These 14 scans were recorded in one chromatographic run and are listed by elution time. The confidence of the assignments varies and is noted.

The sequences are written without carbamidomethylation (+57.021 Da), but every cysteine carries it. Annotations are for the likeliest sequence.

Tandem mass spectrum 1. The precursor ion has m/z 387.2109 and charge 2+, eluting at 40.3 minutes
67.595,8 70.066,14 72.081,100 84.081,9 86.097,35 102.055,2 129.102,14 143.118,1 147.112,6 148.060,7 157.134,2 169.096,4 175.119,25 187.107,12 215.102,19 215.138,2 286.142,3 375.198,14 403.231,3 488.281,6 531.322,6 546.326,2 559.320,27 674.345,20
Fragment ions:
imm. V: 72.081
imm. L/I: 86.097
y_5+: 559.320
y_1+: 175.119
y_6+: 674.345
b_2+: 215.102
y_3+: 375.198
a_2+: 187.107
y_4+: 488.281
b_3+: 286.142
imm. E: 102.055
Best candidate: VDAIAER [favoured, 80%]

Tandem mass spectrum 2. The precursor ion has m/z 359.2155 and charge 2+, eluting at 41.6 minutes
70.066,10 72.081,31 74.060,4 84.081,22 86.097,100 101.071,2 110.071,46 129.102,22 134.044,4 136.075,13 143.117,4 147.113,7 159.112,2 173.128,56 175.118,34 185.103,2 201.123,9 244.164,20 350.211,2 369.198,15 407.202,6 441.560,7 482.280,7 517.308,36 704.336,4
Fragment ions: none
Best candidate: not identified

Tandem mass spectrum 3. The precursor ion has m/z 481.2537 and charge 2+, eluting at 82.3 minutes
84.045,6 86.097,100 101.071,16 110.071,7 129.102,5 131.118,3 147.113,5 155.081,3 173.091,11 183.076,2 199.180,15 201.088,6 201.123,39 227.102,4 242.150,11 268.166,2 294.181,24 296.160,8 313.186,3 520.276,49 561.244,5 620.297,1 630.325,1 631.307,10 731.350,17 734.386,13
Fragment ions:
imm. L/I: 86.097
y_4+: 520.276
y_2+: 294.181
imm. Q: 101.071
int. LQ: 242.150
a_2+: 173.091
y_5-NH3+: 631.307
b_3-H2O+: 296.160
b_2+: 201.088
imm. E-H2O: 84.045
y_1-H2O+: 129.102
y_1+: 147.113
int. PE: 227.102
int. ALQ: 313.186
b_2-H2O+: 183.076
y_5-H2O+: 630.325
Best candidate: EALQPEFK [probable, 85%]
Monoisotopic mass: 960.4916 Da
Precursor error: +1.2 ppm
Bonds covered: 4 of 7

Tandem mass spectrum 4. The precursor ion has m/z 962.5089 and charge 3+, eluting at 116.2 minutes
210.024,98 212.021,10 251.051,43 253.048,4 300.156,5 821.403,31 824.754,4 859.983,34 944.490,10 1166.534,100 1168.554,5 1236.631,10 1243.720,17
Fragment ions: none
Best candidate: no reliable match

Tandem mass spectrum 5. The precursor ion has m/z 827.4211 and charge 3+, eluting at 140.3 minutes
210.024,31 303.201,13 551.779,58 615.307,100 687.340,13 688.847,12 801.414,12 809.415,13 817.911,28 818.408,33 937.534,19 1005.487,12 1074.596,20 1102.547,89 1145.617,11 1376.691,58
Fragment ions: none
Best candidate: not identified

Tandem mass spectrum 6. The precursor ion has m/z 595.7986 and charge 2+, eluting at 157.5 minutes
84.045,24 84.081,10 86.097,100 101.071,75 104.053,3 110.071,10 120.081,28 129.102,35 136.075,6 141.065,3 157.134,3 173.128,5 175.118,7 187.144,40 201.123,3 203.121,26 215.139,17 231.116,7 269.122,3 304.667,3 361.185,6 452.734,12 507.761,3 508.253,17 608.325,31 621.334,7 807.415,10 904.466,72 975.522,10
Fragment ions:
imm. L/I: 86.097
imm. Q: 101.071
y_7+: 904.466
imm. F: 120.081
imm. Q-NH3: 84.045
y_4+: 508.253
y_7++: 452.734
y_6+: 807.415
y_5+: 621.334
y_3+: 361.185
y_8-H2O++: 507.761
b_2-H2O+: 141.065
b_3-H2O+: 269.122
Best candidate: ASQPWLFRDA [probable, 90%]
Monoisotopic mass: 1189.5880 Da
Precursor error: -4.5 ppm
Bonds covered: 5 of 9

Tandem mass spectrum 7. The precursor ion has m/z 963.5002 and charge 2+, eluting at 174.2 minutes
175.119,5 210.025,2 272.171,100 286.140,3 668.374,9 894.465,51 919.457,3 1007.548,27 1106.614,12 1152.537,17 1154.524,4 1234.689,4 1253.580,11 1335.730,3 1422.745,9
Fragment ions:
y_2+: 272.171
y_8+: 894.465
y_9+: 1007.548
y_10+: 1106.614
y_13+: 1422.745
y_6+: 668.374
y_1+: 175.119
y_11+: 1234.689
y_12+: 1335.730
b_3+: 286.140
b_9+: 919.457
Best candidate: LGDAFSTQVLPEPIADPR [secure, 99%]
Monoisotopic mass: 1924.9894 Da
Precursor error: -1.9 ppm
Bonds covered: 10 of 17

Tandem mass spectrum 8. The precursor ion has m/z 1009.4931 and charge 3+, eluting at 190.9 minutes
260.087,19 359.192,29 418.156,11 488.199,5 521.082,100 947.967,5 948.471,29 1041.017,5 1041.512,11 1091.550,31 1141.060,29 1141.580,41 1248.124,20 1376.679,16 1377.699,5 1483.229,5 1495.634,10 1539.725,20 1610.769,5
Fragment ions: none
Best candidate: no peptide assigned

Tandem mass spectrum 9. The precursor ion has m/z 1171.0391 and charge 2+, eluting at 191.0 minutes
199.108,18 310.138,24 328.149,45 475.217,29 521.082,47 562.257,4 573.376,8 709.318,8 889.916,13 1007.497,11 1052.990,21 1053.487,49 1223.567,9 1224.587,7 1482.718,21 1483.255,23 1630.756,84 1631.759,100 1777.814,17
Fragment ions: none
Best candidate: unknown

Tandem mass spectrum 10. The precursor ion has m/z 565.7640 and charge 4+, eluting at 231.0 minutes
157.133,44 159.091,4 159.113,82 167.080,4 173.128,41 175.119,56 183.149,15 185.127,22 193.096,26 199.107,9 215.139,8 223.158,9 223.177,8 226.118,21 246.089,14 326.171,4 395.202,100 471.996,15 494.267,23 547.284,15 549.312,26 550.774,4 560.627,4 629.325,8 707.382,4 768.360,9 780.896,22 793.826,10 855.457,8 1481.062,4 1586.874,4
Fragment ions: none
Best candidate: no peptide assigned

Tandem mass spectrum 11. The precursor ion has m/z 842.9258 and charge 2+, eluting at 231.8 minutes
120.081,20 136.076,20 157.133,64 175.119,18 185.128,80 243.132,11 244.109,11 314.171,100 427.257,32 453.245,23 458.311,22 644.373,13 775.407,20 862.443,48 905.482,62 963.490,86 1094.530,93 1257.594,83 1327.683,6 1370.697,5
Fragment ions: none
Best candidate: no peptide assigned

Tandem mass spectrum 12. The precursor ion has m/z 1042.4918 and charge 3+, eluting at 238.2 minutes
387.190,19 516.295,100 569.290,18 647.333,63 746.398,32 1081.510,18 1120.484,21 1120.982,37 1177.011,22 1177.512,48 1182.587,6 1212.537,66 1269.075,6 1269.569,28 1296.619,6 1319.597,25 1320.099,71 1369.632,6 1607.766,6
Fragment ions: none
Best candidate: no reliable match

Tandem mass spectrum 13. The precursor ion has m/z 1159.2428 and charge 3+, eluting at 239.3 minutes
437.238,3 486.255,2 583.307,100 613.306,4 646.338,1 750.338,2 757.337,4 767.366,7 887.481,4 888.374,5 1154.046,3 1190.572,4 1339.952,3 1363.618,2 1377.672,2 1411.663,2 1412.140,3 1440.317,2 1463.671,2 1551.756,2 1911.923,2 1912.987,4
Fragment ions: none
Best candidate: no reliable match

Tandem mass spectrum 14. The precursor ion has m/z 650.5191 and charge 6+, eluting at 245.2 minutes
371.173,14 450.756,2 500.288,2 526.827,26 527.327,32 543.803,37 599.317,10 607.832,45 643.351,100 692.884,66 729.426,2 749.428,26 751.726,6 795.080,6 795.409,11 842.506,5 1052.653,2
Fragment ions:
y_11++: 643.351
y_12++: 692.884
y_10++: 607.832
y_9++: 543.803
int. EIRK: 527.327
y_13++: 749.428
y_10-NH3++: 599.317
y_7++: 450.756
y_8++: 500.288
Best candidate: QMGVPVHINIEEIRKPELDAMLVAQSVAQQLERR [uncertain, 60%]

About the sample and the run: This sample is of Pseudomonas putida KT2440 origin. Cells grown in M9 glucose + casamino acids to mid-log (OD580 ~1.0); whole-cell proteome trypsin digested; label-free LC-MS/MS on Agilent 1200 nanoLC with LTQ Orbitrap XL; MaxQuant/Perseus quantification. Recorded for this sample: strain: PaW85 (KT2440 isogenic); material: whole cells; genotype: rluA deletion; medium: M9 glucose + casamino acids; time: mid-log phase. Digestion of the proteins employed trypsin. Source instrument: LTQ Orbitrap XL.